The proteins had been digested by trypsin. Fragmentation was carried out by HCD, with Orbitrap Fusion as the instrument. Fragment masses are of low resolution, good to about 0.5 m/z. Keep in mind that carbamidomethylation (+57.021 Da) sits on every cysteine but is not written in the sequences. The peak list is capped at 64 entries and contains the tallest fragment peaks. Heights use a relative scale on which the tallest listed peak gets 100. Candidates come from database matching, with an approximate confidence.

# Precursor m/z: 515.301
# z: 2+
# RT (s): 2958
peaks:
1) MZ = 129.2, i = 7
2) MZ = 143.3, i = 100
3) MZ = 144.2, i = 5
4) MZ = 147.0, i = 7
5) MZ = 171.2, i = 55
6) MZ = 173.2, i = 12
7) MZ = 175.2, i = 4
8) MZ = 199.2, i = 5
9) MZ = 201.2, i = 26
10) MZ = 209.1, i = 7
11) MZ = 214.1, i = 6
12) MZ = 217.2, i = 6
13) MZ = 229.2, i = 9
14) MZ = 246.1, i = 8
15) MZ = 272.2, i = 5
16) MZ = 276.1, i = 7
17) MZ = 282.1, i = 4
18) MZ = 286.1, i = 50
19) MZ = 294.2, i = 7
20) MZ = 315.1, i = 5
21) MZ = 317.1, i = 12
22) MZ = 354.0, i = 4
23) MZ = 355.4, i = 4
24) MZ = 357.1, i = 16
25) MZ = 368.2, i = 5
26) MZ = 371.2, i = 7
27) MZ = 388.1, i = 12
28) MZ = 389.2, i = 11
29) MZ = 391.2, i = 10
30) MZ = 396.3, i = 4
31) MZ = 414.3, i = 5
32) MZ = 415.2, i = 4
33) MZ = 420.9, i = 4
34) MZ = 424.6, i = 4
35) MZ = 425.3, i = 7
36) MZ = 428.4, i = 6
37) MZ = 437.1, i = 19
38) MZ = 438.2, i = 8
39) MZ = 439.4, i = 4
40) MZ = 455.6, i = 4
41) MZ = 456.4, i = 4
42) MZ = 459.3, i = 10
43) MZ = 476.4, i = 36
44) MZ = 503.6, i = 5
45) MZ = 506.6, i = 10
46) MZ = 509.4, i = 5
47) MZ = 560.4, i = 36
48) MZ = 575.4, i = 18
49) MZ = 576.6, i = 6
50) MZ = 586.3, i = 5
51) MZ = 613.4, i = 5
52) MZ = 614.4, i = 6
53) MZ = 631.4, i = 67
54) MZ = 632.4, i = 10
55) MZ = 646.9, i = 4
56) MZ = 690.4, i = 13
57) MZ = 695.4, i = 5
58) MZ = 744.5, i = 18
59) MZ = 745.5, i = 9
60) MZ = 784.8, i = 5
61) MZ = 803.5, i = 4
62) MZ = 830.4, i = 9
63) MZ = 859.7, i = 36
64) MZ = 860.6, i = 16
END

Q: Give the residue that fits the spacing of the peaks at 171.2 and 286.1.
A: Gap of 114.9 observed, consistent with residue mass 115.0 for aspartate (D).

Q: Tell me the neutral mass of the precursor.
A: Applying (m/z − 1.00728) × 2 yields 1028.587 Da.

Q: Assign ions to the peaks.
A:
y1	147.0
y2	246.1
y3	317.1
y4	388.1
y5	459.3
y6	560.4
y7	631.4
y8	744.5
y9	859.7
b2	171.2
b3	286.1
y1-H2O	129.2
y2-NH3	229.2
y7-H2O	613.4
b8-H2O	695.4
a2	143.3
parent-H2O^2	506.6
y7 iso1	632.4
y8 iso1	745.5
y9 iso1	860.6

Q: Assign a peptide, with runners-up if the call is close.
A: GIDLATAAAVK (0.99)